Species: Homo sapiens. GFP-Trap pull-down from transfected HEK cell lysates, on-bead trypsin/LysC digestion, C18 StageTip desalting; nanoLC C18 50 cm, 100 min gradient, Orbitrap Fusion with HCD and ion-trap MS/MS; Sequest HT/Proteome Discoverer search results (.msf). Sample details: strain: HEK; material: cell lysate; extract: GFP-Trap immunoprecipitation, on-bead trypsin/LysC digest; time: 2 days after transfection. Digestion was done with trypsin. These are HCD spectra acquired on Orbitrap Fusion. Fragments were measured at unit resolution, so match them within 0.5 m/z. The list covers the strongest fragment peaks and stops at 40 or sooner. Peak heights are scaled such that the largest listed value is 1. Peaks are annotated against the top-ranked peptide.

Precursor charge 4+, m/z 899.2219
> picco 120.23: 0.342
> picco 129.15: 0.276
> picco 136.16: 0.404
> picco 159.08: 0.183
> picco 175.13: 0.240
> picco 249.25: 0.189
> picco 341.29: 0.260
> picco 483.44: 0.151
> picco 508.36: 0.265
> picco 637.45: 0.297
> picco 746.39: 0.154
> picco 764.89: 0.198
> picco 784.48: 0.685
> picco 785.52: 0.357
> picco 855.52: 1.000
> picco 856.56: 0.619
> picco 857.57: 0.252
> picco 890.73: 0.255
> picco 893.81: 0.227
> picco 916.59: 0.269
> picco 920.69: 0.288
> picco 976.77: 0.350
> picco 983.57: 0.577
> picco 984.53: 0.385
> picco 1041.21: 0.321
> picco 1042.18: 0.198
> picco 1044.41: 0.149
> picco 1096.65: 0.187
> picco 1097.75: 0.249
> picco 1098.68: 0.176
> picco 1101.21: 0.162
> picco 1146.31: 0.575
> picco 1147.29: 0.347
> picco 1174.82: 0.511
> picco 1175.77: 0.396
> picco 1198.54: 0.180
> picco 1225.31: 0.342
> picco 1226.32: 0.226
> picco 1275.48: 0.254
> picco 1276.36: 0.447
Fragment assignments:
imm(F): 120.23
imm(Y): 136.16
y1: 175.13
a2: 249.25
b6: 746.39
y23 3+: 893.81
b8: 916.59
y16 2+: 976.77
y17 2+: 1041.21
b9: 1044.41
y18 2+: 1097.75
y19 2+: 1146.31
y20 2+: 1174.82
y10: 1198.54
y21 2+: 1225.31
y22 2+: 1275.48
Interpretation: YLKDLLGIQTTGPLELLQFDHGQSNPTYYIR - 90%
Explained intensity: 37%; Backbone bonds with an ion: 11 of 30; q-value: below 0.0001; Protein: Acyl-CoA dehydrogenase family member 10 (ACAD10, Q6JQN1); Residues: 273-303